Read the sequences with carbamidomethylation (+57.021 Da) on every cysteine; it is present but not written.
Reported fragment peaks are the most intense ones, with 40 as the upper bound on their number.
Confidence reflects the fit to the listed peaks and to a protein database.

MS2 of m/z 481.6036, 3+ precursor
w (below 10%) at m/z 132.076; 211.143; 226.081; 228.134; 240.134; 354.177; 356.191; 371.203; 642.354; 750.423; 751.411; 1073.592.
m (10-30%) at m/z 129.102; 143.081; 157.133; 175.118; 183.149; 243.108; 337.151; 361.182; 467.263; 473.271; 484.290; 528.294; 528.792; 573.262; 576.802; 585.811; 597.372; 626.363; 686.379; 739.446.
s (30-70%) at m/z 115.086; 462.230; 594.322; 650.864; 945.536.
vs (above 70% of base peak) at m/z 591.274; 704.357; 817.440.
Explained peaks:
y1+: 175.118
y3+: 361.182
y4+: 462.230
y5+: 591.274
y6+: 704.357
y7+: 817.440
y8+: 945.536
y8++: 473.271
y9+: 1073.592
y10++: 594.322
y11++: 650.864
y12++: 686.379
b2+: 143.081
b6+: 626.363
b7+: 739.446
y5-H2O+: 573.262
y9-H2O++: 528.294
y9-NH3++: 528.792
y10-NH3++: 585.811
y11-NH3++: 642.354
a2+: 115.086
IN internal: 228.134
NQ internal: 243.108
INQ internal: 356.191
NQK internal: 371.203
INQK internal: 484.290
Putative peptide: AAINQKLIETGER
How sure: 99%
Modifications: none; Chemical formula: C61H107N19O21; Calculated mass: 1441.7889 Da; Precursor mass error: +0.1 ppm; Bonds covered: 11 of 12; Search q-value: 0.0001; Source protein: Transcription and mRNA export factor ENY2 (ENY2, Q9NPA8); Protein positions: 14-26; Taxon: Homo sapiens; Measured neutral mass: 1441.789 Da

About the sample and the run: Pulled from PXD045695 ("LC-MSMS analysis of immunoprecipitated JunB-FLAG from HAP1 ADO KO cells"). Material from Homo sapiens was analysed. Conditions of this sample: strain: HAP1; material: cells; genotype: ADO knockout, transfected with JUNB-FLAG plasmid; health: chronic myelogenous leukemia derived cell line; treatment: non-targeting control siRNA; dose: 25 nM siRNA; medium: IMDM; extract: JUNB-FLAG immunoprecipitation (Flag-Trap), Arg-C digest. Spectra were acquired by HCD fragmentation; the instrument was Orbitrap Eclipse.